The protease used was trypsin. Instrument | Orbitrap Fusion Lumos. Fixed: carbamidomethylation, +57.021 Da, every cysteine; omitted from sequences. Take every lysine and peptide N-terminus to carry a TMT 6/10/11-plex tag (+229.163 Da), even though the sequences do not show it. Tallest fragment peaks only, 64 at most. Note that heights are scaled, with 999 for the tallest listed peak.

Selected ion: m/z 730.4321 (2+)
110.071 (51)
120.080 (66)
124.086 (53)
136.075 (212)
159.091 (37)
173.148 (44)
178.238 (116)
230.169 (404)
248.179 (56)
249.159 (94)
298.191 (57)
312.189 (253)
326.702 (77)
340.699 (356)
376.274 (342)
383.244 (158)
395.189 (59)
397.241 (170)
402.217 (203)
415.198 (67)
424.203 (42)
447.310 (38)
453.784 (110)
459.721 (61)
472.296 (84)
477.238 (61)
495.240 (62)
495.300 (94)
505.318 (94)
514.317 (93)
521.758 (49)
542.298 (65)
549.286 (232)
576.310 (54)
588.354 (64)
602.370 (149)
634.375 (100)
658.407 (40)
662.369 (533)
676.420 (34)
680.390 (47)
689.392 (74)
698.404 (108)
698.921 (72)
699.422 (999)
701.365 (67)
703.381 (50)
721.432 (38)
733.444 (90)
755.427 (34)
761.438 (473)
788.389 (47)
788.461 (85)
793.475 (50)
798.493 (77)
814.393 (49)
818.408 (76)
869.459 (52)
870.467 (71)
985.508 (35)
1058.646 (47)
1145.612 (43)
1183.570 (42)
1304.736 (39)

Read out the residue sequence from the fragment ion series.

The precursor has m/z 730.4321 and charge 2+, which gives a neutral mass of 1458.850 Da.

From a start of water plus a proton (19.018), the y ions read from the C-terminal end:
y1 376.274: +357.256 = K(+229.16)
y2 505.318: +129.044 = E
y3 602.370: +97.052 = P
y4 699.422: +97.052 = P
y5 798.493: +99.071 = V
y7 1058.646: +260.153 = possibly F + L/I
Delta (MH+ - last y): 401.21 = possibly D + G, after taking off the terminal +229.16

b ladder, starting at 1.007 for a proton, read from the N-terminus:
b2 402.217: +401.210 = possibly D + G, after taking off the terminal +229.16
b3 549.286: +147.069 = F
b4 662.369: +113.083 = L/I
b5 761.438: +99.069 = V

Reading, N- to C-terminus: {401.210}FLVPPEK (unresolved stretches are given as masses). Any L could be I.

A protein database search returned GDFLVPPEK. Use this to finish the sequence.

The gap of 401.210 is [+229.1629]-GD, calculated 401.211.
Total: 1458.849 Da calculated, 1458.850 Da from the precursor.

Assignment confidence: 0.99
Fragment matches:
376.274: y1
505.318: y2
602.370: y3
699.422: y4
798.493: y5
1058.646: y7
402.217: b2
549.286: b3
662.369: b4
761.438: b5
634.375: a4
733.444: a5
721.432: prec-H2O++
120.080: F immonium
230.169: tag ion